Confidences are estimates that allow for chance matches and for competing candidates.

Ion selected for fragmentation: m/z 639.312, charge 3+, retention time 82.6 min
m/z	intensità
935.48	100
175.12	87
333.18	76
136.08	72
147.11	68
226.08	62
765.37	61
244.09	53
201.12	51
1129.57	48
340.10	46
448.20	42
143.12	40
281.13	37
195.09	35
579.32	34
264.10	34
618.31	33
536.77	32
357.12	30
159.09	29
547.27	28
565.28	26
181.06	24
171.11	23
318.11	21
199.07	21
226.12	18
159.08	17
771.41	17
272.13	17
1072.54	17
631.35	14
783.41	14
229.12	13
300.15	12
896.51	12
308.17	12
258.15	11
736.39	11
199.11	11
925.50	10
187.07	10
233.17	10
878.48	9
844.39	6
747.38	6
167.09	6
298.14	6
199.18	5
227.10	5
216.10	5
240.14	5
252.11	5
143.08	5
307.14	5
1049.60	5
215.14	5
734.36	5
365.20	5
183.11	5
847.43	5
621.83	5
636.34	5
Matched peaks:
143.12: internal LG-CO
147.11: y1
159.08: internal AD-CO
167.09: y3++
171.11: internal LG
187.07: internal AD
195.09: internal GH
201.12: internal DL-CO
216.10: a2
226.08: b2-H2O
229.12: internal DL
244.09: b2
252.11: internal GHG
258.15: y2-H2O
272.13: internal VDG
300.15: internal ADL
308.17: internal LGH
318.11: internal MAD
333.18: y3
357.12: b3-H2O
365.20: internal LGHG
448.20: y4
536.77: y10++
547.27: y5
565.28: y11++
618.31: y6
621.83: y12++
765.37: y7
771.41: y15++
844.39: b8
878.48: y8
935.48: y9
1072.54: y10
1129.57: y11
Possible sequences:
1) ENMADLLGHGIFAVDGEK (confidence 99%)
Chemical formula: C83H130N22O28S
Matched intensity: 64%
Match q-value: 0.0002
Observed mass: 1914.914 Da

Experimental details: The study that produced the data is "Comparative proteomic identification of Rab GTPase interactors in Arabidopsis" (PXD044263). Biological source: Arabidopsis thaliana. The sample: strain: Col-0; material: roots; treatment: naphthyl acetic acid; dose: 5 µM; time: 3 days after treatment (17 days growth); medium: 0.3x Murashige and Skoog, 1% sucrose, liquid; extract: anti-GFP co-immunoprecipitation of crosslinked microsomes. Digestion: trypsin. What were the spectra measured on? Q Exactive.